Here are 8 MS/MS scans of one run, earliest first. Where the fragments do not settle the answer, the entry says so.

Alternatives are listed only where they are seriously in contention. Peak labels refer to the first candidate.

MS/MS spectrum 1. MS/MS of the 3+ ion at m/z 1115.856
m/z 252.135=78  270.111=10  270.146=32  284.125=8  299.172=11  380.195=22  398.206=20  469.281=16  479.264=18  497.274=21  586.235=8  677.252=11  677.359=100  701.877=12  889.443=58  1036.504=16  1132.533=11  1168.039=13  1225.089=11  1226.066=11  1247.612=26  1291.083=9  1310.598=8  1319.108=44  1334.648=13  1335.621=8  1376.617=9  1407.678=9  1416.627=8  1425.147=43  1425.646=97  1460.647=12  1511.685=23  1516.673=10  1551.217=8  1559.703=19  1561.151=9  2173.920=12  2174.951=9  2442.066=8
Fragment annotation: nothing assigned
Interpretation: no confident match
Observed mass: 3344.546 Da

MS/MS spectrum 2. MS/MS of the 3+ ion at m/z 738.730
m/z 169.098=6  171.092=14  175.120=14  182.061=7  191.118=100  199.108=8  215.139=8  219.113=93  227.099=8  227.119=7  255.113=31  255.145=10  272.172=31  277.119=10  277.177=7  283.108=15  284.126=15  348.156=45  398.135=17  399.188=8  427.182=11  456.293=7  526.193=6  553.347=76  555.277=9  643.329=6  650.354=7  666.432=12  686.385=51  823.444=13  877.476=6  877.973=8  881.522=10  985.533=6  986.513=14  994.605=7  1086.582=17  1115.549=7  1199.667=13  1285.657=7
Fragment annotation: nothing assigned
Interpretation: unidentified
Observed mass: 2213.168 Da

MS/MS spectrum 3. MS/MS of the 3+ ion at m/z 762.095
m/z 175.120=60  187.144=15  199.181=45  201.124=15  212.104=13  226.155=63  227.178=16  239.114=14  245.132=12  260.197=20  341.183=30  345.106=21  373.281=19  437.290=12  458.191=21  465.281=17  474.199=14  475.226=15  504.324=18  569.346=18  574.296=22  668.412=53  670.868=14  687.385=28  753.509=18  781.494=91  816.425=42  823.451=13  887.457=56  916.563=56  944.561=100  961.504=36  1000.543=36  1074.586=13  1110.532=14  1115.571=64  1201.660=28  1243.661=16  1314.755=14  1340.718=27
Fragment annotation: 175.120: y1 +R | 1201.660: y12 | 1314.755: y13 +L | 569.346: y5-H2O
Interpretation: AAQSDATVLLLGESGVGKDLLAR - 60%; something else - 40%
Observed mass: 2283.263 Da

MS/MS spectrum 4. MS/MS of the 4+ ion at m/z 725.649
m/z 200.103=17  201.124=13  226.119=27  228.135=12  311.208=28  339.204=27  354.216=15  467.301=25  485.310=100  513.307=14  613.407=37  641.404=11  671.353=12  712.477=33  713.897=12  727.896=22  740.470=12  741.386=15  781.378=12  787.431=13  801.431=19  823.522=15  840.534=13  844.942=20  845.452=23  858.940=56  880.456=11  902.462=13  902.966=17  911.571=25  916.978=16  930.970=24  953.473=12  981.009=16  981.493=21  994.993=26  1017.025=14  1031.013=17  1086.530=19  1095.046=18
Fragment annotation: nothing assigned
Interpretation: no peptide assigned
Observed mass: 2898.567 Da

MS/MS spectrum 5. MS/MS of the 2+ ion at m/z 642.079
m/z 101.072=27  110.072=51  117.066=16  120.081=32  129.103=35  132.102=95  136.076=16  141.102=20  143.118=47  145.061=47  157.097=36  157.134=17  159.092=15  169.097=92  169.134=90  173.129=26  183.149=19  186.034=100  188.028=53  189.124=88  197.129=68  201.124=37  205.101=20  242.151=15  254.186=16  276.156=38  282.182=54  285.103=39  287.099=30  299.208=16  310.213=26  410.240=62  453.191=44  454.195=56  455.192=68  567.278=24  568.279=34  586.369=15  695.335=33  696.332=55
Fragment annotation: nothing assigned
Interpretation: unassigned
Observed mass: 1282.143 Da

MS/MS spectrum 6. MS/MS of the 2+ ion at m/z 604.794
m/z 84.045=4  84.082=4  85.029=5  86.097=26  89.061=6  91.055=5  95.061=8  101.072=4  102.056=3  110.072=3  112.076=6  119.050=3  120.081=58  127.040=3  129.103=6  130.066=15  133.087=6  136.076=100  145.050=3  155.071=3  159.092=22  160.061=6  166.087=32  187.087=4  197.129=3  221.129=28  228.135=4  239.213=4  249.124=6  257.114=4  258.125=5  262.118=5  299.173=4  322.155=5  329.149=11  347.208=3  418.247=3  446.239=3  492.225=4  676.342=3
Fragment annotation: 166.087: y1 +F | 329.149: y2 +Y | 249.124: b2 +TF | 492.225: b5-H2O | 676.342: b7-H2O | 221.129: a2 | 228.135: int(GGL) | 258.125: int(AW) | 262.118: int(FGG) | 299.173: int(GGLA) | 86.097: immonium L/I | 120.081: immonium F | 136.076: immonium Y | 159.092: immonium W
Interpretation: TFFGGLAWYF - 35%; something else - 65%
Observed mass: 1207.573 Da

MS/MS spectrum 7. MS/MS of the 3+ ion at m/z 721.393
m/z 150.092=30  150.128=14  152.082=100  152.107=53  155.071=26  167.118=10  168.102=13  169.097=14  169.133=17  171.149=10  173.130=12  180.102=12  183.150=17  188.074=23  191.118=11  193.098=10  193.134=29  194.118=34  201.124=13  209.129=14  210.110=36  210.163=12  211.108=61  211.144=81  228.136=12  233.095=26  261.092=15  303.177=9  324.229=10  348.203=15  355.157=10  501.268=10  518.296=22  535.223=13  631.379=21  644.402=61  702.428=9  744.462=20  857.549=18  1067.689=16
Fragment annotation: nothing assigned
Interpretation: not identified
Observed mass: 2161.157 Da

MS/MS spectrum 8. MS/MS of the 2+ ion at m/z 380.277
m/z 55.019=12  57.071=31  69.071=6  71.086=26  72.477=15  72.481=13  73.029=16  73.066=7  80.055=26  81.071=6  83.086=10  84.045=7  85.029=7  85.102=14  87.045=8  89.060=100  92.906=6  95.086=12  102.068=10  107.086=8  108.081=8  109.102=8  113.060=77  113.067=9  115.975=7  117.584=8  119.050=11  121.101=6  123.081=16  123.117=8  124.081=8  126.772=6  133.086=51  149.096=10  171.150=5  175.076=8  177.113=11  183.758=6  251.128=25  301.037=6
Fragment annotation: nothing assigned
Interpretation: unidentified
Observed mass: 758.539 Da

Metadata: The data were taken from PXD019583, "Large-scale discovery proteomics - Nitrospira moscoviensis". Organism: Nitrospira moscoviensis. The sample: strain: M-1; genome: NZ_CP011801.1; material: cells; medium: NOB mineral salts medium with nitrite; setting: membrane bioreactor, steady state; extract: membrane protein fraction (DDM solubilised). The digest was prepared with trypsin. Tandem mass spectra were obtained on Q Exactive.